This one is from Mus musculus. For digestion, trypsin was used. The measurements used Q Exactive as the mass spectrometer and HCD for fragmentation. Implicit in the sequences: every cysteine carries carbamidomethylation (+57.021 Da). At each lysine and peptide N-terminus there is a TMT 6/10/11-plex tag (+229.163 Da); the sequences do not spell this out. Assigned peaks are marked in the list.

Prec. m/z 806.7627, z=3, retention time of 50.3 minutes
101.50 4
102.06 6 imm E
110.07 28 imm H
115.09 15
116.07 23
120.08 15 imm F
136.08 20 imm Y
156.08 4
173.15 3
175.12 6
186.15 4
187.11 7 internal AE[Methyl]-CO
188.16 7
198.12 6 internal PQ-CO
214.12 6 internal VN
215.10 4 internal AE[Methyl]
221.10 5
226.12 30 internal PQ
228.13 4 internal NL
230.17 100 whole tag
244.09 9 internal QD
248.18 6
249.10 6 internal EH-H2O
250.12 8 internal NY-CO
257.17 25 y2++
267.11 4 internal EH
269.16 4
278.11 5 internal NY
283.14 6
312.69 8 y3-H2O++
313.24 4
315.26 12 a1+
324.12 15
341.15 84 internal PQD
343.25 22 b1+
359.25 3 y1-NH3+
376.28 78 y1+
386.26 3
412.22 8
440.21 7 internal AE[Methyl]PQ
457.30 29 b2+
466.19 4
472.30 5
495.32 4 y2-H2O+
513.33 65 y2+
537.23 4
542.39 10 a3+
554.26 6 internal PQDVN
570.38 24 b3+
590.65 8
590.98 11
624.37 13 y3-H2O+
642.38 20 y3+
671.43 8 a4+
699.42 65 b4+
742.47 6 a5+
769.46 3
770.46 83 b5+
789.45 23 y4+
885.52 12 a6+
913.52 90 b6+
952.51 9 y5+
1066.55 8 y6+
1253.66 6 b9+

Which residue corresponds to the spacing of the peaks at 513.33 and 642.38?
The separation is 129.05, consistent with glutamate (E) at residue mass 129.04.

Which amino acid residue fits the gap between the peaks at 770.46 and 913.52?
The peaks are 143.06 apart, matching glutamate (E) with methylation with residue mass 143.06.

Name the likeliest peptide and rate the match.
INLEAE[Methyl]PQDVNYFEHK, 90%

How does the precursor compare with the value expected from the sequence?
Expected m/z 806.7617; deviation +1.2 ppm.

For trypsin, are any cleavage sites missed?
Missed sites: 0.